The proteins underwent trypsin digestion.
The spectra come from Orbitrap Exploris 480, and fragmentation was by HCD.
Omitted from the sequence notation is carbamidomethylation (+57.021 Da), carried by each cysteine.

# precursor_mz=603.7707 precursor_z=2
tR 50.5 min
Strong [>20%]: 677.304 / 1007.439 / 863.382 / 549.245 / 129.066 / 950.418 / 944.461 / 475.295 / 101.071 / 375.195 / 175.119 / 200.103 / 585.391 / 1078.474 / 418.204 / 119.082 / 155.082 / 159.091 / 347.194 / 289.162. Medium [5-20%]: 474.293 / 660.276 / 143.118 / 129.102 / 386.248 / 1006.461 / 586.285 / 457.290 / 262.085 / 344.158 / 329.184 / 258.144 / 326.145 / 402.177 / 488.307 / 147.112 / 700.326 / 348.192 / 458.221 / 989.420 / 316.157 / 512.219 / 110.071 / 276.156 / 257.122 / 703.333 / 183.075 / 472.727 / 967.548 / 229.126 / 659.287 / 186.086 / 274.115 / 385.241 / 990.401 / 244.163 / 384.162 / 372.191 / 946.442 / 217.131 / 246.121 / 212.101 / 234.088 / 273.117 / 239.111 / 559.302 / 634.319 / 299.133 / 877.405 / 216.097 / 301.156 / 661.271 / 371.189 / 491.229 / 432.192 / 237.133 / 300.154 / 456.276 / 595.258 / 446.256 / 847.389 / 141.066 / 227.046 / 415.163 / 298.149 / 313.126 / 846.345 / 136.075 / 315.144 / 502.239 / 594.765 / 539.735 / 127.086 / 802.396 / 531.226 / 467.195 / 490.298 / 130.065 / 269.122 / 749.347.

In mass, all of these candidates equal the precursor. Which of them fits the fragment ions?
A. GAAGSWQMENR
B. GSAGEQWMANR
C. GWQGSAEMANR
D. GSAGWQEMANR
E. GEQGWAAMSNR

Option A.

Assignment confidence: confident, 99%
Fragment annotation: 175.119 is y1; 289.162 is y2; 418.204 is y3; 549.245 is y4; 677.304 is y5; 863.382 is y6; 432.192 is y6^2; 950.418 is y7; 1007.439 is y8; 1078.474 is y9; 539.735 is y9^2; 129.066 is b2; 200.103 is b3; 257.122 is b4; 344.158 is b5; 659.287 is y5-H2O; 660.276 is y5-NH3; 467.195 is y7-NH3^2; 989.420 is y8-H2O; 990.401 is y8-NH3; 239.111 is b4-H2O; 326.145 is b5-H2O; 101.071 is a2; 594.765 is prec-H2O^2; 595.258 is prec-NH3^2; 216.097 is int AGS; 315.144 is int WQ; 402.177 is int SWQ; 159.091 is imm(W)